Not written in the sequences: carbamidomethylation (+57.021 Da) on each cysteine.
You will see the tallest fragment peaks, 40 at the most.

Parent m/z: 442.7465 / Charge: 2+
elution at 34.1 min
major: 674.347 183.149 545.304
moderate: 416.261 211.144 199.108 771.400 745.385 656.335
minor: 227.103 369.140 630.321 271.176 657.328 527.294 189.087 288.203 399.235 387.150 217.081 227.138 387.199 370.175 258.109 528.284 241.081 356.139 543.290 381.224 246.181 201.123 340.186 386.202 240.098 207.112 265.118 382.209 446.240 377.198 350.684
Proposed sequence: LPEEQLR
Certainty: 99%
Also possible: none close
Molecular formula: C38H65N11O13; Calculated mass: 883.4763 Da; Precursor mass error: +2.4 ppm; Share of listed intensity explained: 77%; Cleavages seen: 5 of 6; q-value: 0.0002; Observed mass: 883.478 Da
Labelled peaks:
- a2, 183.149
- int. PE-CO, 199.108
- b2, 211.144
- int. PE, 227.103
- int. EQ-H2O, 240.098
- int. EQ, 258.109
- y2-NH3, 271.176
- y2, 288.203
- b3, 340.186
- int. EEQ-H2O, 369.140
- y6-H2O 2+, 377.198
- y6 2+, 386.202
- int. EEQ, 387.150
- y3-NH3, 399.235
- y3, 416.261
- y4-H2O, 527.294
- y4, 545.304
- y5-H2O, 656.335
- y5, 674.347
- y6, 771.400

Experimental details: Cleavage enzyme: trypsin. Setup: Q Exactive, HCD.